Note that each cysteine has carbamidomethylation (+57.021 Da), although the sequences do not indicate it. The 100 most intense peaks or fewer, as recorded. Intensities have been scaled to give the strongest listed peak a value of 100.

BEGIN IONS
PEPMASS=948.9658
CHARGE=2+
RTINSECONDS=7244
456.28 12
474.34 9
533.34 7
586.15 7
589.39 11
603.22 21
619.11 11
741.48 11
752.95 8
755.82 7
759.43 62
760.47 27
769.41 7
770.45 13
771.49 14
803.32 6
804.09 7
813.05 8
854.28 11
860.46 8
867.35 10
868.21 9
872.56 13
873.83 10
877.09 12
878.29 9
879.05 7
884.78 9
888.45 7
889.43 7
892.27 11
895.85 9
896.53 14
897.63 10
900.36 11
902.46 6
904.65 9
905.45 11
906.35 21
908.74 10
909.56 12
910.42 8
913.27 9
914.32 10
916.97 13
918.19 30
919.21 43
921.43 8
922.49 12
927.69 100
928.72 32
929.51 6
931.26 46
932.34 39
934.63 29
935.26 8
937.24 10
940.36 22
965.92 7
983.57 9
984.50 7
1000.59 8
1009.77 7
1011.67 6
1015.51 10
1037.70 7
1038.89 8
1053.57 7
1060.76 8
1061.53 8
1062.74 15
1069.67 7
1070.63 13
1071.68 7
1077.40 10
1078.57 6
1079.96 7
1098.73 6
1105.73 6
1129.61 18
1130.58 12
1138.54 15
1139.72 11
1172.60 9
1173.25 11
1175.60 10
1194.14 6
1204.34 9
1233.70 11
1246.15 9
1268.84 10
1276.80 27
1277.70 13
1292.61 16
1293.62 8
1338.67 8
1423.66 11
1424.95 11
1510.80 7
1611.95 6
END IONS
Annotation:
y4	533.34
y6 +PE	759.43
y7 +L	872.56
y8 +Q	1000.59
y9 +E	1129.61
y10 +F	1276.80
y11 +F	1423.66
y12 +S	1510.80
y12^2	755.82
y14^2 +EL	877.09
b4	474.34
b9	1138.54
y8-17	983.57
b4-18	456.28
b5-18	603.22
y6 isotope	760.47
y8-17 isotope	984.50
y9 isotope	1130.58
b9 isotope	1139.72
y10 isotope	1277.70
Peptide: [+43.0058]-TELSFFEQLPEEEKK [highly likely]
Mods: carbamylation on the N-terminus; Molecular formula: C85H129N19O30; Monoisotopic mass: 1895.9153 Da; Error: +0.9 ppm; Explained intensity: 23%; Backbone bonds with an ion: 9 of 14; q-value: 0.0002

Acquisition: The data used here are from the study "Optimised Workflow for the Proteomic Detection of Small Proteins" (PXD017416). Sample from Bacillus subtilis subsp. subtilis str. 168. Sample details: strain: 168 trp+; material: cells; extract: Lys-C digest; method: LTQ Orbitrap Elite, CID. Method used for fragmentation: CID. The fragment scans are low resolution (about ±0.5 m/z).